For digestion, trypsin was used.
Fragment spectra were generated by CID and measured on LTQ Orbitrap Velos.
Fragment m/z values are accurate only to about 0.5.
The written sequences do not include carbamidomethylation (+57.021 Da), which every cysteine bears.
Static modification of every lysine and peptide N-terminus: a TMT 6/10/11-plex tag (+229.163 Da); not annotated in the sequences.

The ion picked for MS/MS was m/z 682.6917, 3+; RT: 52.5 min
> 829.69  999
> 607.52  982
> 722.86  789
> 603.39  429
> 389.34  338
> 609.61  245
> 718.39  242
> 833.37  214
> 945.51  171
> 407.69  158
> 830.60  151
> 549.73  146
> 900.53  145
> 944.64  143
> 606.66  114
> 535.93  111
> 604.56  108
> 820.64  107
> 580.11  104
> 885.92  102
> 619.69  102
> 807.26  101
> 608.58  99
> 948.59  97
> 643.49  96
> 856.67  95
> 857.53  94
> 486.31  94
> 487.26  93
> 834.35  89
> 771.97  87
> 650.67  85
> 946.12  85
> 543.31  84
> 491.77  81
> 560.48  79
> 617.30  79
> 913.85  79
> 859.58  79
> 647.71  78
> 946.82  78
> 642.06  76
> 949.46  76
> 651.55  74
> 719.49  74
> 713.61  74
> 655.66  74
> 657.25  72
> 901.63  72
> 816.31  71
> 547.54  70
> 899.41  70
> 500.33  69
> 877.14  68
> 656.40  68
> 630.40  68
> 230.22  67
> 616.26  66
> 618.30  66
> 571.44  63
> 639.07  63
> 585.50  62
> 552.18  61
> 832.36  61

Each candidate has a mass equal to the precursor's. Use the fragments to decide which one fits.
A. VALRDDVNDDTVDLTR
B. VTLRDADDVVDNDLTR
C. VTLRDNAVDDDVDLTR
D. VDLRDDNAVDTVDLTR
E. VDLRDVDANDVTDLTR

C
Matched fragment ions of the b and y series: 8 for A, 12 for B, 15 for C, 10 for D and 8 for E.

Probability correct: 99%
Marked peaks:
389.34	y3
486.31	y4-H2O
500.33	b7^2+
543.31	b3
549.73	b8^2+
603.39	y5
604.56	y5 isotope
607.52	b9^2+
718.39	y6
719.49	y6 isotope
722.86	b11^2+
771.97	b12^2+
820.64	b13-H2O^2+
829.69	b13^2+
833.37	y7
834.35	y7 isotope
859.58	y15^2+
885.92	b14^2+
948.59	y8